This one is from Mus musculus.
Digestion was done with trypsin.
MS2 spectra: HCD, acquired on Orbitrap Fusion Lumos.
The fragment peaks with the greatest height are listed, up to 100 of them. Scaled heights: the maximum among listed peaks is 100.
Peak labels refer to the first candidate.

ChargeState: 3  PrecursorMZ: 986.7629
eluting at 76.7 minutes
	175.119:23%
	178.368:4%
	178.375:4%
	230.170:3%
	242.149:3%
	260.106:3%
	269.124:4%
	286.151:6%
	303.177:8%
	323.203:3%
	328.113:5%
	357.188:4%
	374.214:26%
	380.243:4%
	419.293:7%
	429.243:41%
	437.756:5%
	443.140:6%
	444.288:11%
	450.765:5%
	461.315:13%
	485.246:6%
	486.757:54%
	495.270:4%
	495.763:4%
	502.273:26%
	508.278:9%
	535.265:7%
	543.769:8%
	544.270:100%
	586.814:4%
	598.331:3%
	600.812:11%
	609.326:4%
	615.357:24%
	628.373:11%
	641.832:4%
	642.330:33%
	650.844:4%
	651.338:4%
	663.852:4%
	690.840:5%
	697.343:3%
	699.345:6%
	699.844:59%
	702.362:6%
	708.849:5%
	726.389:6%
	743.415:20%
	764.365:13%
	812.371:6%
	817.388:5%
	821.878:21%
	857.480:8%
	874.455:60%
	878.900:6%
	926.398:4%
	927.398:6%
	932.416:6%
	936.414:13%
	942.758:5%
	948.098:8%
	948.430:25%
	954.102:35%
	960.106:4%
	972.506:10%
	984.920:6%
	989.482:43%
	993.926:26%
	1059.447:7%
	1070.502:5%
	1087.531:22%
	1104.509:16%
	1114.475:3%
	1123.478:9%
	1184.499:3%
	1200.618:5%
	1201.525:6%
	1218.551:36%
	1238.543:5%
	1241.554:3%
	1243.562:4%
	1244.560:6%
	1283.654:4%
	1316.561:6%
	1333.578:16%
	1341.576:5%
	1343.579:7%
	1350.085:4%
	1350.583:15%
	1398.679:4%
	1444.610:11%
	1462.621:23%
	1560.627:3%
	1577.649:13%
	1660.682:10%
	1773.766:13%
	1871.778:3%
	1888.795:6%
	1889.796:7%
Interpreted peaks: 175.12 = y1, 242.15 = QL internal, 260.11 = MQ internal, 286.15 = y2-NH3, 303.18 = y2, 323.20 = b3²⁺, 328.11 = PDD internal, 357.19 = y3-NH3, 374.21 = y3, 429.24 = b5²⁺, 443.14 = PDDD internal, 461.32 = b1, 485.25 = y4-NH3, 486.76 = b6²⁺, 502.27 = y4, 535.27 = b7-H2O²⁺, 544.27 = b7²⁺, 598.33 = y5-NH3, 600.81 = b8²⁺, 615.36 = y5, 628.37 = b3-NH3, 642.33 = b9-H3PO4²⁺, 699.84 = b10-H3PO4²⁺, 726.39 = y6-NH3, 743.42 = y6, 764.37 = b11-H3PO4²⁺, 821.88 = b12-H3PO4²⁺, 857.48 = b5, 874.46 = y7, 878.90 = b13-H3PO4²⁺, 936.41 = b14-H3PO4²⁺, 954.10 = p-H3PO4³⁺, 972.51 = b6, 989.48 = y8, 993.93 = b15-H3PO4²⁺, 1059.45 = b16-H3PO4²⁺, 1070.50 = b7-NH3, 1087.53 = b7, 1104.51 = y9, 1123.48 = b17-H3PO4²⁺, 1200.62 = b8, 1201.53 = y10-NH3, 1218.55 = y10, 1283.65 = b9-H3PO4, 1316.56 = y11-NH3, 1333.58 = y11, 1398.68 = b10-H3PO4, 1444.61 = y12-H2O, 1462.62 = y12, 1560.63 = y13-NH3, 1577.65 = y13, 1660.68 = y14-H3PO4, 1773.77 = y15-H3PO4, 1888.80 = y16-H3PO4, 1889.80 = y16-H3PO4 isotope
Leading candidate: [TMTpro]-RPSPDDDLT[Phospho]DEDNDDMQLQAQR (prob. 0.99)
Chemical formula: C109[13C]7H186N33[15N]2O51PS | Explained intensity: 79% | Bonds covered: 19 of 21 | Source protein: E3 ubiquitin-protein ligase NEDD4 (Nedd4, P46935) | Taxon: Mus musculus | Observed mass: 2957.267 Da | Residues whose order the peaks leave open: P2-S3, P4-D5